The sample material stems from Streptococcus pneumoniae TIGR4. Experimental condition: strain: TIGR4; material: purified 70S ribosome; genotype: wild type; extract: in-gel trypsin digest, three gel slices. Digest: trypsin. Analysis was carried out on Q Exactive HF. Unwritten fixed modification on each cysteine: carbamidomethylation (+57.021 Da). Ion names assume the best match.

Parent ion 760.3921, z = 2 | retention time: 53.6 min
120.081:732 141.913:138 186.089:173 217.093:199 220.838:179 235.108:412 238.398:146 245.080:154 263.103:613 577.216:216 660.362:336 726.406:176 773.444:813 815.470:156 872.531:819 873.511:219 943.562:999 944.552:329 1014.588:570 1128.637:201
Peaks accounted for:
660.362 → y5
773.444 → y6
872.531 → y7
943.562 → y8
1014.588 → y9
1128.637 → y10
263.103 → b2
577.216 → b5
235.108 → a2
120.081 → imm F
Likeliest peptide: FDENAAVIIREDK
Posterior probability: 99%
Chemical formula: C66H106N18O23 | Mass error: +1.2 ppm | Backbone bonds with an ion: 7 of 12 | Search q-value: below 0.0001 | From protein: Large ribosomal subunit protein uL14 (rplN, P0A473) | Protein positions: 79-91 | Protein's organism: Streptococcus pneumoniae